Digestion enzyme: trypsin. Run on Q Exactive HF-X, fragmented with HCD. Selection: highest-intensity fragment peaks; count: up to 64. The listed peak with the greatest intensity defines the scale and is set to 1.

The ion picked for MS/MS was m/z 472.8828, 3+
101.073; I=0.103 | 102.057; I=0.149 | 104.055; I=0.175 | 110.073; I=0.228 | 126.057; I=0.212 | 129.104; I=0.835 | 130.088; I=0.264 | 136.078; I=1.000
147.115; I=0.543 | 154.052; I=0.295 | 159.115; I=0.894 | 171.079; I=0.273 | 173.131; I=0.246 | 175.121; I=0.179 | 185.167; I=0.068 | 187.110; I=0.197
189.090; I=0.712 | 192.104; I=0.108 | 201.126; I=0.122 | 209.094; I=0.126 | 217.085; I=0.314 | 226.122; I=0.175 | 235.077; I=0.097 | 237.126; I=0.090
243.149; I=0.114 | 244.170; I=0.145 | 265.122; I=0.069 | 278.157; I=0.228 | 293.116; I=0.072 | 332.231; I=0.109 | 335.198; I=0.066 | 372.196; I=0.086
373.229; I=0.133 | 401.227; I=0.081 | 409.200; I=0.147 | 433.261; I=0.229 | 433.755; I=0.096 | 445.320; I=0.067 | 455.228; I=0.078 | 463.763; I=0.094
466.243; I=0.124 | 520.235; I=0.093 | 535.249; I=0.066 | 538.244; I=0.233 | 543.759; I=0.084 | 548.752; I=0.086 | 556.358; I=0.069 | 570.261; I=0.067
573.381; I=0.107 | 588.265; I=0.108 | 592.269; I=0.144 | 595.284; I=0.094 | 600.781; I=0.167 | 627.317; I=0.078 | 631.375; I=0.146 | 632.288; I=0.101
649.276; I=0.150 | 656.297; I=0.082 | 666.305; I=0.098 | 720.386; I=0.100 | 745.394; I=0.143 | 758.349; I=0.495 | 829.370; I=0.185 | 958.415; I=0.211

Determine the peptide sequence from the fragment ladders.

The precursor sits at m/z 472.8828 with charge 3+, so the neutral mass is 1415.627 Da.

Reading the y ions from the C-terminus, with water plus a proton (19.018) as the start:
y1 147.115: +128.097 = K
y2 278.157: +131.042 = M
y3 409.200: +131.043 = M
y4 538.244: +129.044 = E
y5 666.305: +128.061 = Q
y6 829.370: +163.065 = Y
y7 958.415: +129.045 = E
Final y -> MH+: 458.22 = a gap of unknown composition

b series | from N-terminus | start H+ (1.007):
b2 217.085: +216.078 = maybe D + T, or E + S; order not shown
b? 588.265: +371.180 = a gap of unknown composition

Given the precursor mass, the b ion at 217.085 and the y ion at 958.415 break bonds that are 242.14 apart: maybe E + L/I, or K + N; order not shown

The steps fix [216.078 Da][242.14 Da]EYQEMMK, where a mass stands for residues that they leave open.

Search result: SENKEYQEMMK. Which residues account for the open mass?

SE weighs 216.075, for the gap of 216.078.
NK weighs 242.138, for the gap of 242.14.
Whole peptide: calculated 1415.606 Da, measured 1415.627.

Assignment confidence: near certain, 99%
Assignments: 101.073 imm(Q) | 102.057 imm(E) | 104.055 imm(M) | 129.104 y1-H2O | 130.088 y1-NH3 | 136.078 imm(Y) | 147.115 y1 | 189.090 a2 | 217.085 b2 | 243.149 internal NK | 265.122 internal EY-CO | 278.157 y2 | 293.116 internal EY | 372.196 internal ENK | 409.200 y3 | 520.235 y4-H2O | 535.249 y8-NH3++ | 538.244 y4 | 543.759 y8++ | 570.261 b5-H2O | 588.265 b5 | 592.269 y9-NH3++ | 600.781 y9++ | 649.276 y5-NH3 | 656.297 y10-H2O++ | 666.305 y5 | 829.370 y6 | 958.415 y7
Likely interfering peptide: SVYEMTSK [z=2] - 187.110 b2 | 335.198 y3 | 466.243 y4 | 595.284 y5 | 758.349 y6